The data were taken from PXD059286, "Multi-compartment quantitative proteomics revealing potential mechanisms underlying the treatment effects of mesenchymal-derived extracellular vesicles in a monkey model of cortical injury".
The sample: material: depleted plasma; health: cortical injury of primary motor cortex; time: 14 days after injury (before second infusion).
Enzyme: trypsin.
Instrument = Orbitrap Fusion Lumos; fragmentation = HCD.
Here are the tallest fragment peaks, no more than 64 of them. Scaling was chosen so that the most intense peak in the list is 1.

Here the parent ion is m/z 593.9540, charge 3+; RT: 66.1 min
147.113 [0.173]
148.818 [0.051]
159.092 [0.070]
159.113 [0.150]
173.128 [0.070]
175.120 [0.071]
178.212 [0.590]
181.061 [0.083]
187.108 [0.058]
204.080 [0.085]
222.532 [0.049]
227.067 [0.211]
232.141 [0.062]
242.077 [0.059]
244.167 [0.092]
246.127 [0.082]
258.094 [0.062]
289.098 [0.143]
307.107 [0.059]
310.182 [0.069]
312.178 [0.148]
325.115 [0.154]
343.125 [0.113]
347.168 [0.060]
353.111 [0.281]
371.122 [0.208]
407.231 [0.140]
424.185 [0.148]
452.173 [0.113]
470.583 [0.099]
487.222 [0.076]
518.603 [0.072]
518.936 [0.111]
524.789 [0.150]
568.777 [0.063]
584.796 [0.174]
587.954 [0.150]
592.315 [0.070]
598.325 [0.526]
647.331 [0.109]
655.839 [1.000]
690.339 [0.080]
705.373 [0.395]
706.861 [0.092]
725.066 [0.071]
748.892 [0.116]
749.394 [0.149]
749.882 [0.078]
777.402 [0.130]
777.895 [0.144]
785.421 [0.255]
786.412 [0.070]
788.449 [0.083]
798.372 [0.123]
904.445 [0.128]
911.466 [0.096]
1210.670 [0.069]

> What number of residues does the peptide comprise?
15 amino acid residues.

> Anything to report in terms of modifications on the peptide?
Yes. Present: cyclisation to pyroglutamate on the N-terminus.

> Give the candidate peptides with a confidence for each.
{"[Gln->pyro-Glu]-QDGSVDFGRKWNPYK": 0.99}

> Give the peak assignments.
147.113 (y1+ +K), 407.231 (y3+ +PY), 524.789 (y8++), 598.325 (y9++ +F), 655.839 (y10++ +D), 705.373 (y11++ +V), 748.892 (y12++ +S), 777.402 (y13++ +G), 518.603 (y13+++), 227.067 (b2+ +[Gln->pyro-Glu]-QD), 371.122 (b4+ +GS), 647.331 (y10-NH3++), 353.111 (b4-H2O+), 343.125 (a4+), 587.954 (prec-H2O+++), 159.113 (int(SV-CO)), 187.108 (int(SV)), 159.092 (imm. W), 518.936 (y13+++ isotope), 749.394 (y12++ isotope)